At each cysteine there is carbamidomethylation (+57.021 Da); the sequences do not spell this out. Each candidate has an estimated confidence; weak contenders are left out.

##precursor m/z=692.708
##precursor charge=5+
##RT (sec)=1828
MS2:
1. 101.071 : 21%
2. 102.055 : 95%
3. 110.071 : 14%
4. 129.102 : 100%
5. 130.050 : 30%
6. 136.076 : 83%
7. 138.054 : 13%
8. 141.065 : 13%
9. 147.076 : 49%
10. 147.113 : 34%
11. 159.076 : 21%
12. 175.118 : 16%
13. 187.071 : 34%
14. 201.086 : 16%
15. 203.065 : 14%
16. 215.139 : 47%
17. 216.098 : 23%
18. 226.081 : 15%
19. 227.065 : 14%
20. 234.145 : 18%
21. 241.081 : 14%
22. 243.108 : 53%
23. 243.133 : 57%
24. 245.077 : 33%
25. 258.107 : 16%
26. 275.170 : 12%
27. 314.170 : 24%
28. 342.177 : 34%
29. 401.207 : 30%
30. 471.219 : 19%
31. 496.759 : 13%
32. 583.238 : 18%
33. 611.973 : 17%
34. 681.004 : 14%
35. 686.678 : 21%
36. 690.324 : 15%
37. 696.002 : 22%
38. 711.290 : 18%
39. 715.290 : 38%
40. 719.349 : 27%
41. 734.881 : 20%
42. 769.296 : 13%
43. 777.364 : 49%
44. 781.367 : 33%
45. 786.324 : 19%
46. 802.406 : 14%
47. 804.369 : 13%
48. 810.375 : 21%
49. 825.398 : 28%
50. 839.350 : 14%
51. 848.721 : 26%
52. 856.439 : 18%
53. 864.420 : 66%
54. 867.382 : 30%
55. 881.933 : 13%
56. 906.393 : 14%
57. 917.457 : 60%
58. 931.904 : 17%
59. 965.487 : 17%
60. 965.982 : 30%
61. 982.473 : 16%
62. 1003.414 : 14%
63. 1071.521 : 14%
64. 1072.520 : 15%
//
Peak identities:
101.071 → imm(Q)
102.055 → imm(E)
110.071 → imm(H)
129.102 → y1-H2O
147.113 → y1
226.081 → b2-NH3
234.145 → y2
243.108 → b2
258.107 → internal GEA
342.177 → b3
471.219 → b4
496.759 → y9^2
583.238 → b5-NH3
715.290 → b6
719.349 → y19^3
734.881 → y13^2
769.296 → b7-NH3
781.367 → y21^3
786.324 → b7
810.375 → y22^3
848.721 → y23^3
864.420 → y8
Putative peptide: NQVEEDAEDSGEADDEEKPEIHKPGQNSFSK selected as M+1 - 90%
Modified residues: none
Elemental formula: C142H216N40O61
Backbone bonds with an ion: 14 of 30
Source protein: WD repeat and HMG-box DNA-binding protein 1 (WDHD1, O75717)
Residues: 859-889
Taxon: Homo sapiens
Observed mass: 3458.504 Da (M+1 peak)
Residues the ladder does not order: N1-Q2, E5-D6, G11-E12, A13-K18, P19-H22, P24-F29

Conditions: The origin of the sample is Homo sapiens. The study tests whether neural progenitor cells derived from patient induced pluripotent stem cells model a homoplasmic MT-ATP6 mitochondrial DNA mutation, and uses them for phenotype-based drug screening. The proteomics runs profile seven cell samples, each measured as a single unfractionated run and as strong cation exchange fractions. Sample conditions: method: strong cation exchange fractionation; extract: strong cation exchange peptide fraction; fraction: SCX fraction 4. The proteins underwent trypsin digestion. Precursor fragmentation: HCD.